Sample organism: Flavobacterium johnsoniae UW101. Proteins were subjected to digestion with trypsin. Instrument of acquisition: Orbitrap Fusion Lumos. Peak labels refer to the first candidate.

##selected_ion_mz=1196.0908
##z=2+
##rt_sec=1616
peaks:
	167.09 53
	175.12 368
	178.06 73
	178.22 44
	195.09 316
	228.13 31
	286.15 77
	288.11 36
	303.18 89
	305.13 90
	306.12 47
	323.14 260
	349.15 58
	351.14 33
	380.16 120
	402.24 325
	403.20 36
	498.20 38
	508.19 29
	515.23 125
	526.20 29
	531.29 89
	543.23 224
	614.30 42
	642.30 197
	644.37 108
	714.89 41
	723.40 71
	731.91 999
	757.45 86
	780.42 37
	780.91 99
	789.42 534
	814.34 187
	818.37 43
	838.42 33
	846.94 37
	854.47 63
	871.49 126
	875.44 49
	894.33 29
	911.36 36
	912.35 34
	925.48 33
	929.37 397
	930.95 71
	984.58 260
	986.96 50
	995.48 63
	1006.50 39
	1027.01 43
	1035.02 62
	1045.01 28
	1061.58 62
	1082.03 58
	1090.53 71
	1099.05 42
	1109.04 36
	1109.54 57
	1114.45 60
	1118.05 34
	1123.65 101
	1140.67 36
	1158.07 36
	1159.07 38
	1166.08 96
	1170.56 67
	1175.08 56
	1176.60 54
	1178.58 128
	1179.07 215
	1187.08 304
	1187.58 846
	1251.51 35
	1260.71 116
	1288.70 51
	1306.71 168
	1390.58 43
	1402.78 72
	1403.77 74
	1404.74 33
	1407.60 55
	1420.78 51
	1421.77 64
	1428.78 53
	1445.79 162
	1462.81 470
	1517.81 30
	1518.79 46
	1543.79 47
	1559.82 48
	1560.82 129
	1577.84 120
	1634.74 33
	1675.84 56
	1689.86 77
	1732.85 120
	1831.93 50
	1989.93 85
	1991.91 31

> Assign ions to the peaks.
167.09: a2, 175.12: y1, 195.09: b2, 228.13: int. LN, 286.15: y2-NH3, 303.18: y2, 305.13: b3-H2O, 306.12: b3-NH3, 323.14: b3, 349.15: int. QGY, 380.16: b4, 402.24: y3, 515.23: a5, 526.20: b5-NH3, 531.29: y4, 543.23: b5, 614.30: a6, 642.30: b6, 644.37: y5, 723.40: y12-NH3^2, 731.91: y12^2, 757.45: y6, 780.42: y13-H2O^2, 780.91: y13-NH3^2, 789.42: y13^2, 814.34: b8, 838.42: y14-NH3^2, 846.94: y14^2, 854.47: y7-NH3, 871.49: y7, 875.44: y15^2, 911.36: b9-H2O, 929.37: b9, 930.95: b17^2, 984.58: y8, 986.96: b18-NH3^2, 995.48: b18^2, 1006.50: y17^2, 1035.02: y18^2, 1045.01: b19^2, 1090.53: y19-NH3^2, 1099.05: y19^2, 1109.04: b20^2, 1109.54: b20^2 M+1, 1114.45: b11, 1123.65: y9-NH3, 1140.67: y9, 1159.07: y20-NH3^2, 1187.08: prec-H2O^2, 1187.58: prec-NH3^2, 1251.51: b12, 1260.71: y10-NH3, 1390.58: b13-NH3, 1407.60: b13, 1445.79: y12-NH3, 1462.81: y12, 1559.82: y13-H2O, 1560.82: y13-NH3, 1577.84: y13, 1634.74: b15, 1675.84: y14-NH3, 1732.85: y15-NH3, 1831.93: y16-NH3, 1989.93: b18

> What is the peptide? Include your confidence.
GHQGYVGDDGQHRLNILEVQR
How sure: 0.99
Competing matches: none

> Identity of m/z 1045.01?
The m/z 1045.01 peak is b19^2, meaning the first 19 residues (GHQGYVGDDGQHRLNILEV), charge 2+.

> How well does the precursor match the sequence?
Error -7.1 ppm vs. calculated m/z 1196.0993.

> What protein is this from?
1,4-dihydroxy-2-naphthoyl-CoA synthase (menB, A5FG70), residues 84 to 104.

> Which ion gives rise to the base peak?
The ion y12^2 gives the peak at m/z 731.91; it corresponds to the last 12 residues (GQHRLNILEVQR), charge 2+.